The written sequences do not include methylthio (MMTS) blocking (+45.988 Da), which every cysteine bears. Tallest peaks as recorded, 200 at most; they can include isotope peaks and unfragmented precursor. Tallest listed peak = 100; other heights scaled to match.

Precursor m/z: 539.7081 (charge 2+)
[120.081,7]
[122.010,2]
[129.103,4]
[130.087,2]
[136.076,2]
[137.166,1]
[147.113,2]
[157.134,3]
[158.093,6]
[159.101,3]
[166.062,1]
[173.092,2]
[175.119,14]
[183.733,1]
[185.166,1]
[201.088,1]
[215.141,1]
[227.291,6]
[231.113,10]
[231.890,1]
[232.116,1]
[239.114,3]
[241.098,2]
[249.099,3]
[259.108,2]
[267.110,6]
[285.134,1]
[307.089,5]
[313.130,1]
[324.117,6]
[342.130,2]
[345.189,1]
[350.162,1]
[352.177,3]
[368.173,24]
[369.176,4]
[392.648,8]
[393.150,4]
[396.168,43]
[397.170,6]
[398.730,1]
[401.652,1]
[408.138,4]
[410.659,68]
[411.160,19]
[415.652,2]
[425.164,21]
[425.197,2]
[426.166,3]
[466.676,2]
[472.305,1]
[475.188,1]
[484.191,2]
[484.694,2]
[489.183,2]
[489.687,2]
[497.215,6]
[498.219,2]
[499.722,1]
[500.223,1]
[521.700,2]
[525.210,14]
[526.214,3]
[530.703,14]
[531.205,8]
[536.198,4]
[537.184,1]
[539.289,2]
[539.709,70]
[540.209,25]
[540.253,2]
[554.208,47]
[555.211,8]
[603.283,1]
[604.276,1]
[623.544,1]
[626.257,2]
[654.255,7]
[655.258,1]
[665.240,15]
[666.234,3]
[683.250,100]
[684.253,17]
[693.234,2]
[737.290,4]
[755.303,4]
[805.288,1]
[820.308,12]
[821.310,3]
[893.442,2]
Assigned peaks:
y1 +R	175.119
y2 +C	324.117
y3 +T	425.164
y4 +E	554.208
y5 +E	683.250
y5++	342.130
y6 +H	820.308
y6++	410.659
y7++ +F	484.191
b2 +[Glu->pyro-Glu]-EF	259.108
b3 +H	396.168
b4 +E	525.210
b5 +E	654.255
b6 +T	755.303
y1-NH3	158.093
y2-NH3	307.089
y3-NH3	408.138
y4-H2O	536.198
y4-NH3	537.184
y5-H2O	665.240
y6-H2O++	401.652
y7-H2O++	475.188
b2-H2O	241.098
b6-H2O	737.290
a2	231.113
a3	368.173
a4	497.215
a5	626.257
prec-H2O++	530.703
prec++	539.709
internal-HE-CO	239.114
internal-HE-H2O	249.099
internal-HE	267.110
internal-FH	285.134
imm. F	120.081
a2 isotope	232.116
a3 isotope	369.176
b3 isotope	397.170
y6++ isotope	411.160
y3 isotope	426.166
y7++ isotope	484.694
a4 isotope	498.219
b4 isotope	526.214
prec-H2O++ isotope	531.205
prec++ isotope	540.209
y4 isotope	555.211
b5 isotope	655.258
y5 isotope	684.253
y6 isotope	821.310
Proposed peptide: [Glu->pyro-Glu]-EFHEETCR
Assignment confidence: 0.90
Modifications: cyclisation to pyroglutamate on the N-terminus | Calculated mass: 1077.4008 Da | Explained intensity: 88% | Cleavages seen: 7 of 7 | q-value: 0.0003 | Order not fixed by the main ion series: none

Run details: The analysed material came from Arabidopsis thaliana. Recorded for this sample: strain: Col-0; material: seedlings, 7-day-old; extract: streptavidin pull-down of biotinylated proteins, on-bead trypsin digest. The peptides result from digestion with trypsin. Instrument = Orbitrap Exploris 480; fragmentation = HCD.